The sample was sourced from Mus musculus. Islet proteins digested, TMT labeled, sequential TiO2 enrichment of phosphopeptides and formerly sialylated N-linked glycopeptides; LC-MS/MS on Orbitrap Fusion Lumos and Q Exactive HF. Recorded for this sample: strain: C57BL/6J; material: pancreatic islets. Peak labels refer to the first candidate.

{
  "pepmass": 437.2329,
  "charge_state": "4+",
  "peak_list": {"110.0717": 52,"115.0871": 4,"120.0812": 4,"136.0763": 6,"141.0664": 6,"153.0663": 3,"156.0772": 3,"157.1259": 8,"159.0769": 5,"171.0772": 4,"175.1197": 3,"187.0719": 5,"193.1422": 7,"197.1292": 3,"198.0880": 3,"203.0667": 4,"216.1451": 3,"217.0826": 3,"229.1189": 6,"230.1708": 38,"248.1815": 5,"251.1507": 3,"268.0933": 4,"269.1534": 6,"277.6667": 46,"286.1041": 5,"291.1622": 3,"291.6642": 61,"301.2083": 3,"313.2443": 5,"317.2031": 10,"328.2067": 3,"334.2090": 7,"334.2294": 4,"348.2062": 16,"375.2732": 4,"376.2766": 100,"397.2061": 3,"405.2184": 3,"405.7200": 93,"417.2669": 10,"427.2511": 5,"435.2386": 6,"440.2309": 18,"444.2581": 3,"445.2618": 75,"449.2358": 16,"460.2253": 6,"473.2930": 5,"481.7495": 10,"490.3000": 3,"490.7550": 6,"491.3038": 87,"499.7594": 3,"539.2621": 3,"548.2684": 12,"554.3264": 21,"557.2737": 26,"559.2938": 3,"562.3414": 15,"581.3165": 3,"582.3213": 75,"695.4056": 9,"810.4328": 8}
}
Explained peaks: 376.2766 = y1 +K(+229.16), 491.3038 = y2 +D, 562.3414 = y3 +A, 317.2031 = b1 +(+229.16)-S, 445.2618 = b2 +Q, 582.3213 = b3 +H, 291.6642 = b3^2, 695.4056 = b4 +L, 348.2062 = b4^2, 810.4328 = b5 +N(+0.98), 405.7200 = b5^2, 449.2358 = b6^2 +S, 499.7594 = b7^2 +T, 557.2737 = b8^2 +D, 473.2930 = y2-H2O, 427.2511 = b2-H2O, 397.2061 = b5-NH3^2, 440.2309 = b6-H2O^2, 490.7550 = b7-H2O^2, 548.2684 = b8-H2O^2, 417.2669 = a2, 554.3264 = a3, 159.0769 = DA-CO internal, 187.0719 = DA internal, 203.0667 = N(+0.98)S internal, 217.0826 = TD internal, 229.1189 = LN(+0.98) internal, 251.1507 = HL internal, 110.0717 = imm(H), 230.1708 = tag ion
Proposed sequence: (+229.16)-SQHLN(+0.98)STDAADK(+229.16)
Match confidence: 99%
Elemental formula: C67[13C]8H122N18[15N]2O27
Intensity explained: 80%
Backbone bonds with an ion: 11 of 11
Source protein: GDP-fucose protein O-fucosyltransferase 2 (Pofut2, Q8VHI3)
Location: 255-266
Taxon: Mus musculus
Observed mass: 1744.902 Da
Order not shown by the fragments: none